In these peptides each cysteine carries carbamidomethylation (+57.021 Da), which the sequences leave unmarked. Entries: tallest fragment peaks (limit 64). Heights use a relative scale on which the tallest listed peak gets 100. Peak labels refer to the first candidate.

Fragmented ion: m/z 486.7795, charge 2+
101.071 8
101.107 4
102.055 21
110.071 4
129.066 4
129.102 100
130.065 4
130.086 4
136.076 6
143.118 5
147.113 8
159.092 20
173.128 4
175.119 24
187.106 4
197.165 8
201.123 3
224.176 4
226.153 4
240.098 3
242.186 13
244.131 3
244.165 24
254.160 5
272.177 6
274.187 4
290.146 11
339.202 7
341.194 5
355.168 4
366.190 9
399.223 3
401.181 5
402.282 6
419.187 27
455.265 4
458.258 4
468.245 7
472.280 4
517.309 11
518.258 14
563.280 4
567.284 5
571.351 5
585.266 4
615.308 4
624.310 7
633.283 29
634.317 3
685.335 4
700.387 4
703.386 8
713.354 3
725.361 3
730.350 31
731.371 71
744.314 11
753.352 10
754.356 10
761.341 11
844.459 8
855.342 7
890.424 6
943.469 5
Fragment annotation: 147.113 y1 +K; 563.280 y4 +TWE; 634.317 y5 +A; 731.371 y6 +P; 366.190 y6²⁺; 844.459 y7 +L; 242.186 b2 +KL; 129.102 y1-H2O; 130.086 y1-NH3; 713.354 y6-H2O; 224.176 b2-H2O; 101.107 a1; 585.266 PATWE internal; 102.055 imm(E); 159.092 imm(W)
Suggested sequence: KLPATWEK
How sure: confident, 99%
Next best: none in contention
Molecular formula: C46H73N11O12
Bonds covered: 5 of 7
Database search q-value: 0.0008
Neutral mass: 971.544 Da
Probable co-eluting peptide: LKETVEQDVEDR (3+), giving 175.119 y1; 290.146 y2; 419.187 y3; 518.258 y4; 633.283 y5; 700.387 b6; 761.341 y6; 943.469 b8

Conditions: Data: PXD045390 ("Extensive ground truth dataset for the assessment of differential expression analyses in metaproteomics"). The protease used was trypsin. Fragment spectra were generated by HCD and measured on Orbitrap Exploris 480.